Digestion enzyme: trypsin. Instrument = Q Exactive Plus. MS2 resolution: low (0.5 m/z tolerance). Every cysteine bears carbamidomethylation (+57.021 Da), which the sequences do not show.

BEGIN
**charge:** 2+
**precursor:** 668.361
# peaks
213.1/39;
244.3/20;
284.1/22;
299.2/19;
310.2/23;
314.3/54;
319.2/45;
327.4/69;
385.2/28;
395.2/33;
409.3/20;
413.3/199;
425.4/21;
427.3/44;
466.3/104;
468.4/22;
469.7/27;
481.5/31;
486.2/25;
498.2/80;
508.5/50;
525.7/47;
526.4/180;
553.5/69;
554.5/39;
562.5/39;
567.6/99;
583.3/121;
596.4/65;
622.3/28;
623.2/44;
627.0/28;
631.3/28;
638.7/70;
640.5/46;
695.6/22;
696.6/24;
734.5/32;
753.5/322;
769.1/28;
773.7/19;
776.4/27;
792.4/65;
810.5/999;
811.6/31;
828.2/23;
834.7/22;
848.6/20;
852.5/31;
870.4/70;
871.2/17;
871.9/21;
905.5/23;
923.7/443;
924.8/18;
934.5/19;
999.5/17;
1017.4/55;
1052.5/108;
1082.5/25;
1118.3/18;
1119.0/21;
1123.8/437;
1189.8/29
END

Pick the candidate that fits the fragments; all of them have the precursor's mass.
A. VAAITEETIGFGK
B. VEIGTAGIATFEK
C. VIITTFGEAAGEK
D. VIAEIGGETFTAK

Result: D, VIAEIGGETFTAK. Series b and y, matched ions: 3 for A, 4 for B, 5 for C and 21 for D.

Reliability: 99%
Peak labels: y3 319.2; b4-H2O 395.2; b4 413.3; y4 466.3; a5 498.2; b5-H2O 508.5; b5 526.4; y11++ 562.5; y5 567.6; b6 583.3; b7-H2O 622.3; b7 640.5; y7 753.5; y8-H2O 792.4; y8 810.5; y8 M+1 811.6; b9-H2O 852.5; b9 870.4; y9-H2O 905.5; y9 923.7; y9 M+1 924.8; y10 1052.5; y11 1123.8; b12 1189.8